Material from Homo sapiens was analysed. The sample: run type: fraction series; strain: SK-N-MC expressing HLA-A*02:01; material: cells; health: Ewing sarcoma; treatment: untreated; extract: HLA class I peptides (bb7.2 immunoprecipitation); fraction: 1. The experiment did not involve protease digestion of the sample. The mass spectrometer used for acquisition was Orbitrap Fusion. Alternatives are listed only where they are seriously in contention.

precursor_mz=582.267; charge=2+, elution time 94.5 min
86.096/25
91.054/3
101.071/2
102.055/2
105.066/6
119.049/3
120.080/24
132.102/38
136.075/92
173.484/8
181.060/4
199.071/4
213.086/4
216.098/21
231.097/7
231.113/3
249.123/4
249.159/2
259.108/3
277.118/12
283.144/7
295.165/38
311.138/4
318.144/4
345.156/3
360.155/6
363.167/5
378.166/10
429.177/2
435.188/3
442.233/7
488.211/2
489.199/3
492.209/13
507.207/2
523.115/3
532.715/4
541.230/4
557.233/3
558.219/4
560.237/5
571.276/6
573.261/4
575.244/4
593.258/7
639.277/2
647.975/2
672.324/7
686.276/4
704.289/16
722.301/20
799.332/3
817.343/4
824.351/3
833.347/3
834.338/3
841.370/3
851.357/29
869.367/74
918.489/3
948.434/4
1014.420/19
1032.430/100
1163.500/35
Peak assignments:
b8: 1032.430
Imm-Y: 136.075
b7: 869.367
y1: 132.102
y2: 295.165
b7-H2O: 851.357
Imm-L/I: 86.096
Imm-F: 120.080
b2: 216.098
b6: 722.301
b8-H2O: 1014.420
b6-H2O: 704.289
b4: 492.209
int(FE): 277.118
int(FET): 378.166
int(ET): 231.097
y3: 442.233
int(FY-CO): 283.144
b5: 593.258
y5: 672.324
int(FET-H2O): 360.155
y4: 571.276
b3: 363.167
b5-H2O: 575.244
int(ET-H2O): 213.086
y7: 948.434
b2-NH3: 199.071
int(FE-CO): 249.123
p-H2O^2: 573.261
int(FY): 311.138
int(TEFY): 541.230
a7: 841.370
int(FE-H2O): 259.108
b3-H2O: 345.156
Imm-E: 102.055
int(FETE): 507.207
Imm-Q: 101.071
Peptide: SQFETEFYI
How sure: very strong, 99%
PTMs: none
Bond coverage: 7 of 8
Protein match: Vacuolar protein sorting-associated protein 41 homolog (VPS41, P49754)
Protein's organism: Homo sapiens
Neutral mass: 1162.519 Da